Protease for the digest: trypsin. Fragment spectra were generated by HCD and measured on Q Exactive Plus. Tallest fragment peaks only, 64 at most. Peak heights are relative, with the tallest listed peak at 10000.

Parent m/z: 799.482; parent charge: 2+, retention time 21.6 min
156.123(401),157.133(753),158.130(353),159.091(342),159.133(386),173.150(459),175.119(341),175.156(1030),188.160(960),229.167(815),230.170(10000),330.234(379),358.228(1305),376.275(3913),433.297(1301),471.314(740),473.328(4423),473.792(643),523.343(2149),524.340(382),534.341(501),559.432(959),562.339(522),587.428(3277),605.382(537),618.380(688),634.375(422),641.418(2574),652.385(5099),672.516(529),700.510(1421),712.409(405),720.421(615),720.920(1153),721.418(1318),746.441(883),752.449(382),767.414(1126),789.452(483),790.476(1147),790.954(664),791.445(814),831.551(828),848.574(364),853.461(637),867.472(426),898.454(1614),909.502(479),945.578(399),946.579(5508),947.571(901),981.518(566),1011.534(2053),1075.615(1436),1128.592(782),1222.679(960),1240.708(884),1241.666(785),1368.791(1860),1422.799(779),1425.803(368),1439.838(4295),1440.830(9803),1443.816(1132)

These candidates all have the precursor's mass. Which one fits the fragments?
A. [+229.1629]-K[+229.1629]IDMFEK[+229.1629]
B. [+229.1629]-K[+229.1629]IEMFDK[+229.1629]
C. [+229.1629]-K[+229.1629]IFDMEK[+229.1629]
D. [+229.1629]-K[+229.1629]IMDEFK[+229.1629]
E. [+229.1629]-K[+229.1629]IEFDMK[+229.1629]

[+229.1629]-K[+229.1629]IMDEFK[+229.1629], option D. Matched b and y ions per candidate: 9 for A, 6 for B, 6 for C, 13 for D and 6 for E.

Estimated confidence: very high, 99%
Annotated peaks: 376.275 y1; 523.343 y2; 652.385 y3; 767.414 y4; 898.454 y5; 1011.534 y6; 587.428 b1; 700.510 b2; 831.551 b3; 946.579 b4; 473.792 b4^2+; 1075.615 b5; 1222.679 b6; 634.375 y3-18; 559.432 a1; 672.516 a2; 790.476 p-18^2+; 230.170 tag ion
Likely also present: [+229.1629]-QLFQYQEGK[+229.1629], charge 2, m/z 799.95; its peaks: 433.297 y2; 471.314 b2; 562.339 y3; 618.380 b3; 746.441 b4; 853.461 y5; 909.502 b5; 981.518 y6; 1128.592 y7; 1241.666 y8